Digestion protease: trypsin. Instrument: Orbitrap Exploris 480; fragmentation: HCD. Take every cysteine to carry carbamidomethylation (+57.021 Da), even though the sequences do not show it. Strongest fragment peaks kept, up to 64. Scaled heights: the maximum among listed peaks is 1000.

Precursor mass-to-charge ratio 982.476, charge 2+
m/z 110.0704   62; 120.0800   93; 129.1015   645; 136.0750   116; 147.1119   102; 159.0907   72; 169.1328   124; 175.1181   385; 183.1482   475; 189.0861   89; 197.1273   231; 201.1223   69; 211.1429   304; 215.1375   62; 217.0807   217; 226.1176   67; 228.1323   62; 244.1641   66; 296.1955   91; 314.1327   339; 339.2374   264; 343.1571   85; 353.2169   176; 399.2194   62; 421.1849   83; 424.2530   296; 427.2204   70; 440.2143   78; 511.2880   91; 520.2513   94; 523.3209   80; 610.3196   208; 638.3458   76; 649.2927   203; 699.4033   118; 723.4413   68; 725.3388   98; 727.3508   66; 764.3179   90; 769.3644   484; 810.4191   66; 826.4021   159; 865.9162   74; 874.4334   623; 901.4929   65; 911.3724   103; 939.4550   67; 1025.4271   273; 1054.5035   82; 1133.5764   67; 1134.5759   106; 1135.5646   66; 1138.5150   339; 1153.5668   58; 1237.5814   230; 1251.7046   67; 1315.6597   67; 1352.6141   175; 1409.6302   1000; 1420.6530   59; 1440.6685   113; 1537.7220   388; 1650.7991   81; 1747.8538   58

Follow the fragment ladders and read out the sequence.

The precursor sits at m/z 982.476 with charge 2+, so the neutral mass is 1962.937 Da.

y series, read from the C-terminus, starting from water plus a proton (19.018):
y1 175.1181: +156.1003 = R
y3 421.1849: +246.0668 = perhaps D + M (order unknown)
y4 520.2513: +99.0664 = V
y5 649.2927: +129.0414 = E
y6 764.3179: +115.0252 = D
y8 1025.4271: +261.1092 = perhaps F + N (order unknown)
y9 1138.5150: +113.0879 = L/I
y10 1237.5814: +99.0664 = V
y11 1352.6141: +115.0327 = D
y12 1409.6302: +57.0161 = G
y13 1537.7220: +128.0918 = K
y14 1650.7991: +113.0771 = L/I
y15 1747.8538: +97.0547 = P
Going from the last y ion to the whole peptide (MH+): 216.09 = perhaps D + T, or E + S (order unknown)

b-ion series, N-terminus onward, starting at 1.007 (a proton):
b2 217.0807: +216.0734 = perhaps D + T, or E + S (order unknown)
b3 314.1327: +97.0520 = P
b4 427.2204: +113.0877 = L/I
b(n) 727.3508: +300.1304 = perhaps H + Y, or N + W (order unknown)

Combined: (216.0734 Da)PLKGDVL(261.1092 Da)DEV(246.0668 Da)R. These steps give only the mass of each gap. Leu and Ile weigh the same, so both are written L.

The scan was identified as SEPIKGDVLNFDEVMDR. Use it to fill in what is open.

216.0734 = SE (calculated 216.075)
261.1092 = NF (calculated 261.111)
246.0668 = MD (calculated 246.067)
Peptide mass: 1962.936 Da (calculated).

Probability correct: 99%
Explained peaks: imm F at 120.0800; y_1 at 175.1181; internal-PI-CO at 183.1482; a_2 at 189.0861; internal-PI at 211.1429; b_2 at 217.0807; internal-LN at 228.1323; b_3 at 314.1327; internal-PIK at 339.2374; a_4 at 399.2194; y_3 at 421.1849; b_4 at 427.2204; internal-PIKGD at 511.2880; y_4 at 520.2513; y_5 at 649.2927; b_7 at 727.3508; y_6 at 764.3179; y_13++ at 769.3644; y_15-NH3++ at 865.9162; y_15++ at 874.4334; y_8 at 1025.4271; y_9 at 1138.5150; y_10 at 1237.5814; y_11 at 1352.6141; y_12 at 1409.6302; y_13 at 1537.7220; y_14 at 1650.7991; y_15 at 1747.8538